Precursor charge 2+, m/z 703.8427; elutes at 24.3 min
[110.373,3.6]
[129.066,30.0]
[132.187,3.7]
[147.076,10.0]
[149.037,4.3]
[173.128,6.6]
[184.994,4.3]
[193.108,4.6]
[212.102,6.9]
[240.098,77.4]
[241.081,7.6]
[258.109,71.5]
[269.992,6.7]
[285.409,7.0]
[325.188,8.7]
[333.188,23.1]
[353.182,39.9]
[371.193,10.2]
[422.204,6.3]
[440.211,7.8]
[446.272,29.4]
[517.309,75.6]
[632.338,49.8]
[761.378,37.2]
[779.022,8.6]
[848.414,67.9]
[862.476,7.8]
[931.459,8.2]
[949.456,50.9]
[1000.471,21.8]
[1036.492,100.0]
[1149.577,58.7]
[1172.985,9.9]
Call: EQLSTSEN[+0.9840]ALTGR
ID confidence: 99%
Explained intensity: 82% | Protein: Aryl hydrocarbon receptor nuclear translocator (ARNT, P27540)
Labelled peaks: {"1036.492": "y10", "240.098": "b2-H2O", "517.309": "y5", "258.109": "b2", "848.414": "y8", "1149.577": "y11", "949.456": "y9", "632.338": "y6", "353.182": "b3-H2O", "761.378": "y7", "446.272": "y4", "333.188": "y3", "371.193": "b3", "440.211": "b4-H2O", "241.081": "b2-NH3"}

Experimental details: The sample analysed here came from Homo sapiens. The enzyme used for digestion was trypsin. Fragmentation type: HCD.